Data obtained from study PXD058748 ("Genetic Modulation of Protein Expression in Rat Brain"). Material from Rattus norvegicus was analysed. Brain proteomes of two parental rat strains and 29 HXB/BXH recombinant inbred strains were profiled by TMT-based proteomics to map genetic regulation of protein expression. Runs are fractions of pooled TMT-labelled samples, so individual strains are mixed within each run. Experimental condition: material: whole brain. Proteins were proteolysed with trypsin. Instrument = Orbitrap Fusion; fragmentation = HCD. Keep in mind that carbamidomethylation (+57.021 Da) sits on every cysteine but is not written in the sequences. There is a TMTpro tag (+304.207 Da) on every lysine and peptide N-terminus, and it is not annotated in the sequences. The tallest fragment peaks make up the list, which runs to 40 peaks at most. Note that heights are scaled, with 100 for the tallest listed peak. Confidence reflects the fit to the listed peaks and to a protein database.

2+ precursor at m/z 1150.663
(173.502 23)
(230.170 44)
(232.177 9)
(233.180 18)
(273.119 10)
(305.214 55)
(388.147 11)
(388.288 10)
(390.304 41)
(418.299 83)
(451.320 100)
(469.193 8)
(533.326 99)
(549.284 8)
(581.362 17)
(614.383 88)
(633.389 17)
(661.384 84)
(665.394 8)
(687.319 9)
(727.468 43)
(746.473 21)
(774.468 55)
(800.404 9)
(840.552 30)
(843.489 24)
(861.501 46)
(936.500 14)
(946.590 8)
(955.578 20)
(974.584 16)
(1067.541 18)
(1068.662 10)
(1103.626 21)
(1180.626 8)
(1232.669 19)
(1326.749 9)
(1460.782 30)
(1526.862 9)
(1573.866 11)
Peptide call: IDQISIEELDIIYK, probability 99%
Species: Rattus norvegicus
Neutral mass: 2299.311 Da
Order taken from the database: none
Peak identities:
m/z 305.21: whole tag
m/z 390.30: a1
m/z 418.30: b1
m/z 451.32: y1
m/z 533.33: b2
m/z 614.38: y2
m/z 633.39: a3
m/z 661.38: b3
m/z 727.47: y3
m/z 746.47: a4
m/z 774.47: b4
m/z 840.55: y4
m/z 843.49: b5-H2O
m/z 861.50: b5
m/z 946.59: a6
m/z 955.58: y5
m/z 974.58: b6
m/z 1068.66: y6
m/z 1103.63: b7
m/z 1232.67: b8
m/z 1326.75: y8
m/z 1460.78: b10
m/z 1526.86: y10
m/z 1573.87: b11